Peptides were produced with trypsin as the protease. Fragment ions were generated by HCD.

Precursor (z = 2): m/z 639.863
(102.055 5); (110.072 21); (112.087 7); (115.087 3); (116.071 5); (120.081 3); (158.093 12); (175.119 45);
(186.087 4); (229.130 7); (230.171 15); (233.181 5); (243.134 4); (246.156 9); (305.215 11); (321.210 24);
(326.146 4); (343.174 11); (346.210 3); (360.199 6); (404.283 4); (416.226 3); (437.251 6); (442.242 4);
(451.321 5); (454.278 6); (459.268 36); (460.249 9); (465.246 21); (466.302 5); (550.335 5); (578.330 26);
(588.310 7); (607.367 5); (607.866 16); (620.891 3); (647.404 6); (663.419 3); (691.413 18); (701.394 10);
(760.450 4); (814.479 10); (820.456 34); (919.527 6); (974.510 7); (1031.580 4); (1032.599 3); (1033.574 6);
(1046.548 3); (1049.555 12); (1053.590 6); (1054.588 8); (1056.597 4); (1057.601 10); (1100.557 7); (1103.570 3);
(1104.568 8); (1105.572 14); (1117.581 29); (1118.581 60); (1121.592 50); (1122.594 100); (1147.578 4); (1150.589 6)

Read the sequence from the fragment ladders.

The precursor's neutral mass is 1277.711 Da, given m/z 639.863 and charge 2+.

The y-ion series, read from the C-terminus, with a start of 19.018 (water plus a proton):
y1 175.119: +156.101 = R
y2 246.156: +71.037 = A
y3 360.199: +114.043 = N
y4 459.268: +99.069 = V
y5 588.310: +129.042 = E
y6 701.394: +113.084 = L/I
y7 814.479: +113.085 = L/I
The last y ion falls 464.24 short of MH+, which corresponds to C(+57.02) with the terminal +304.21

b ladder, starting at 1.007 for a proton, read from the N-terminus:
b1 465.246: +464.239 = C(+57.02) with the terminal +304.21
b2 578.330: +113.084 = L/I
b3 691.413: +113.083 = L/I
b4 820.456: +129.043 = E
b5 919.527: +99.071 = V
b6 1033.574: +114.047 = N
Delta (MH+ - H2O - last b): 227.13 = a gap (could be A + R, or L/I + N, or Q + V, in either order)

Peptide: (+304.21)-C(+57.02)IIEVNAR | calculated mass: 1277.709 Da. The steps do not tell L from I, so the letters chosen there are not shown by the ladders.

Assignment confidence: high, 99%
Assignments:
Imm-E 102.055
Imm-R-NH3 112.087
y1-NH3 158.093
y1 175.119
y2-NH3 229.130
y2 246.156
cleaved tag 305.215
y3-NH3 343.174
y3 360.199
a1 437.251
y4-NH3 442.242
y4 459.268
b1 465.246
a2 550.335
b2 578.330
y5 588.310
a3 663.419
b3 691.413
y6 701.394
y7 814.479
b4 820.456
b5 919.527
b6 1033.574